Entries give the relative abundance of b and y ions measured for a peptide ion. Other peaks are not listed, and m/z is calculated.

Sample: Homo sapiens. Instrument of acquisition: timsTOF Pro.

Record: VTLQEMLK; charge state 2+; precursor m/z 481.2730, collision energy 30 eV
391.237 100 y3
442.266 95 b4
520.280 69 y4
648.339 61 y5
761.423 83 y6
862.470 18 y7

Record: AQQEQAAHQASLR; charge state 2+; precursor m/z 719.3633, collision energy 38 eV
446.272 56 y4
457.204 100 b4
574.331 36 y5
585.263 65 b5
656.300 54 b6
711.390 73 y6
782.427 42 y7
853.464 90 y8
864.396 67 b8
981.522 59 y9
1110.565 48 y10
1150.524 7 b11
1238.624 66 y11

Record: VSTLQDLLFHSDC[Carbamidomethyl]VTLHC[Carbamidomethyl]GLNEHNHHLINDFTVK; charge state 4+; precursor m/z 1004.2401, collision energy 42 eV
288.155 51 b3
347.229 29 y3
401.239 48 b4
494.297 69 y4
529.298 42 b5
612.330 60 y10^2
644.325 41 b6
723.367 29 y6
737.881 33 y12^2
757.409 48 b7
758.859 62 b13^2
836.451 100 y7
858.917 46 b15^2
870.493 34 b8
944.477 53 y16^2
949.535 29 y8
983.988 56 b17^2
1017.562 30 b9
1024.492 41 y17^2
1086.594 24 y9
1093.021 42 y18^2
1149.056 36 b20^2
1149.563 52 y19^2
1200.087 47 y20^2
1223.653 32 y10
1270.599 59 b22^2
1356.679 13 b12
1387.150 36 y23^2
1396.150 33 b24^2
1430.666 36 y24^2
1499.196 13 y25^2

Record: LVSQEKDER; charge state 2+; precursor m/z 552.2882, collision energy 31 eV
304.162 88 y2
419.188 30 y3
547.283 100 y4
676.326 65 y5
891.417 86 y7
990.485 18 y8

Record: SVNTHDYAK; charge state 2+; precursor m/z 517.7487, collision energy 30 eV
301.151 49 b3
381.213 50 y3
496.240 29 y4
633.299 61 y5
654.284 100 b6
734.347 62 y6
817.348 74 b7
848.390 41 y7
947.458 51 y8

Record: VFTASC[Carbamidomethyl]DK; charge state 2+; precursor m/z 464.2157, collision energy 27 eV
247.144 44 b2
422.170 100 y3
509.202 32 y4
580.240 35 y5
681.287 59 y6
828.356 52 y7

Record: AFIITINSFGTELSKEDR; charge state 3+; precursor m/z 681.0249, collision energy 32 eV
219.113 100 b2
332.197 89 b3
419.188 42 y3
445.281 73 b4
489.249 75 y8^2
517.759 55 y9^2
547.283 43 y4
634.315 39 y5
634.810 64 y11^2
659.413 6 b6
691.831 44 y12^2
747.400 37 y6
798.897 92 y14^2
855.439 84 y15^2
977.490 39 y8
985.515 58 y17^2
1034.511 15 y9
1268.612 36 y11

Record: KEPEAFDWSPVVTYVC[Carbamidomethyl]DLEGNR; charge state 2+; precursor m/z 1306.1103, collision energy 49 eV
817.373 99 b7
962.436 100 y8
1003.452 73 b8
1090.484 45 b9
1486.721 65 b13

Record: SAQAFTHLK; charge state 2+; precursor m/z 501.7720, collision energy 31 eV
260.197 71 y2
287.135 58 b3
358.172 28 b4
397.256 58 y3
498.303 100 y4
505.241 40 b5
645.372 43 y5
716.409 62 y6
844.468 38 y7
856.431 42 b8
915.505 32 y8

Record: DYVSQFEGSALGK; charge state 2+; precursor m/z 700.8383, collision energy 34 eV
204.134 14 y2
279.098 47 b2
317.218 8 y3
378.166 30 b3
388.255 18 y4
465.198 10 b4
475.287 7 y5
532.309 43 y6
593.257 8 b5
661.352 41 y7
740.325 8 b6
808.420 38 y8
869.368 4 b7
926.389 5 b8
936.479 30 y9
1023.511 100 y10
1084.458 11 b10
1122.579 16 y11
1197.542 3 b11
1254.564 8 b12

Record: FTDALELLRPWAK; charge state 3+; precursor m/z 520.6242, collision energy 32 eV
364.150 5 b3
385.737 5 y6^2
404.229 35 y3
501.282 31 y4
598.861 100 y10^2
656.375 17 y11^2
657.383 56 y5
706.898 37 y12^2
770.467 39 y6
883.551 22 y7
1012.594 52 y8
1125.678 21 y9
1196.715 51 y10
1311.742 7 y11

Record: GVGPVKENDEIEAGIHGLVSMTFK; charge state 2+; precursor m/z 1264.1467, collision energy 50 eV
395.229 40 y3
410.240 66 b5
538.335 61 b6
613.301 100 y5
712.370 49 y6
882.475 40 y8
896.447 60 b9
1019.534 57 y9
1132.618 58 y10
1138.574 40 b11
1267.616 48 b12
1389.719 29 y13

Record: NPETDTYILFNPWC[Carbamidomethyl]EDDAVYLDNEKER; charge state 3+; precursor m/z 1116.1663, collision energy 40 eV
341.146 100 b3
533.762 59 y8^2
557.220 53 b5
618.815 78 y10^2
675.342 32 y5
676.328 16 y11^2
790.369 61 y6
821.331 39 b7
934.415 60 b8
1019.944 97 y16^2
1047.499 78 b9
1076.966 71 y17^2
1150.500 68 y18^2
1194.568 25 b10
1207.042 91 y19^2
1263.584 66 y20^2
1308.611 50 b11
1345.116 69 y21^2
1453.153 70 y23^2
1503.677 49 y24^2
1568.198 38 y25^2

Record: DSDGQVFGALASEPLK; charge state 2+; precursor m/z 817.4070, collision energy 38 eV
357.250 34 y3
503.173 100 b5
573.324 69 y5
602.242 43 b6
885.504 40 y9
1032.572 55 y10
1061.490 43 b11
1131.641 49 y11